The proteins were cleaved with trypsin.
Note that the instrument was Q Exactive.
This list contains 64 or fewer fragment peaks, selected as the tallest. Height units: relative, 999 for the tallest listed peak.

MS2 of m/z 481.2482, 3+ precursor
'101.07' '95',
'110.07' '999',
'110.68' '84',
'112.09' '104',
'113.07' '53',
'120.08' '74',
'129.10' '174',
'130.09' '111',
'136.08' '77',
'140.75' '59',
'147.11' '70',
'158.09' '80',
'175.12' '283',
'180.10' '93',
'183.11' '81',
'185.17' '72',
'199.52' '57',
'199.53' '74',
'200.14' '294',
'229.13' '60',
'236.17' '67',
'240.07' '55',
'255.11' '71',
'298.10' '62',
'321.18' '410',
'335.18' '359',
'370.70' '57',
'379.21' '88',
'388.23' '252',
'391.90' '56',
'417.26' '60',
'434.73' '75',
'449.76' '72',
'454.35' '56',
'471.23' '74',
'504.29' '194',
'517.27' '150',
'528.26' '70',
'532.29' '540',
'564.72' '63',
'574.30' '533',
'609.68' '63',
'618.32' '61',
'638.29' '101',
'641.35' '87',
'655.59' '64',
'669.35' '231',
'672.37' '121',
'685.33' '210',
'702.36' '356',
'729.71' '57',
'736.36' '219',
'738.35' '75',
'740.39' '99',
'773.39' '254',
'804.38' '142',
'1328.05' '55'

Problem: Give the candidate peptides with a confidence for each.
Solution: DRLFHAQGEAAAR (confidence 0.99)

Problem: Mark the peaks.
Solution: [(175.12, "y1"), (388.23, "y4"), (517.27, "y5"), (574.30, "y6"), (702.36, "y7"), (773.39, "y8"), (532.29, "b4"), (669.35, "b5"), (335.18, "b5++"), (740.39, "b6"), (370.70, "b6++"), (434.73, "b7++"), (158.09, "y1-NH3"), (229.13, "y2-NH3"), (685.33, "y7-NH3"), (255.11, "b2-NH3"), (504.29, "a4"), (641.35, "a5"), (417.26, "int(RLF)"), (101.07, "Q immonium"), (110.07, "H immonium"), (112.09, "R-NH3 immonium"), (120.08, "F immonium")]